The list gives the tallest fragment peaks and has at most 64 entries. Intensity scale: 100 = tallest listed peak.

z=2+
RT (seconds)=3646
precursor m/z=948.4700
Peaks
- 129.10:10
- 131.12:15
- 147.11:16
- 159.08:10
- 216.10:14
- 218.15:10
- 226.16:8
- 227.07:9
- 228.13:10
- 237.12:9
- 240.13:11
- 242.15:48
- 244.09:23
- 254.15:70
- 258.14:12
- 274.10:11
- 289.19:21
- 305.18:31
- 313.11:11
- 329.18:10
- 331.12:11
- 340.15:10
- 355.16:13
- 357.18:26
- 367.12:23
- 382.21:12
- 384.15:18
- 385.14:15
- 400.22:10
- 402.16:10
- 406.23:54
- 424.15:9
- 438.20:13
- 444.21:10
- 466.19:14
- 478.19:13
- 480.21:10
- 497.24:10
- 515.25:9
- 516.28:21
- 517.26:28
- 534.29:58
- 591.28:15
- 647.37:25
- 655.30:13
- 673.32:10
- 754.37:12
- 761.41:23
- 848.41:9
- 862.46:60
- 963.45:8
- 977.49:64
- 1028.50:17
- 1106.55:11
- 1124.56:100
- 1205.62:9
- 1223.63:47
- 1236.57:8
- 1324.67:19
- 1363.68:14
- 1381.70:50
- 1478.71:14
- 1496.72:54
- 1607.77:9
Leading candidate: GTLQDGTVFDTNIQTSAK, confident, 99%
Calculated monoisotopic mass: 1894.9272 Da
Matched intensity: 81%
Bonds covered: 15 of 17
Taxon: Homo sapiens
Matched peaks: 1124.56: y10 | 254.15: b3-H2O | 977.49: y9 | 862.46: y8 | 534.29: y5 | 1496.72: y14 | 406.23: y4 | 1381.70: y13 | 242.15: int LQ | 1223.63: y11 | 305.18: y3 | 517.26: y5-NH3 | 357.18: int LQD | 647.37: y6 | 244.09: int QD | 761.41: y7 | 516.28: y5-H2O | 1324.67: y12 | 147.11: y1 | 1363.68: y13-H2O | 1478.71: y14-H2O | 216.10: int TN | 655.30: b7-H2O | 478.19: int FDTN | 754.37: b8-H2O | 382.21: b4-H2O | 258.14: int GTV | 1106.55: y10-H2O | 274.10: int DGT | 313.11: int DTN-H2O | 331.12: int DTN | 240.13: int GTV-H2O | 228.13: int NI | 159.08: b2 | 329.18: int TNI | 673.32: b7 | 218.15: y2 | 402.16: int QDGT | 444.21: int DTNI | 400.22: b4 | 129.10: y1-H2O | 497.24: b5-H2O | 1205.62: y11-H2O | 515.25: b5

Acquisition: The analysed material came from Homo sapiens. Conditions of this sample: clinical group: histologically normal; time: fetal; material: liver; extract: basic reversed-phase peptide fractionation; method: basic reversed-phase fractionation, LTQ Orbitrap Elite; fraction: 13. Fragmentation was carried out by HCD.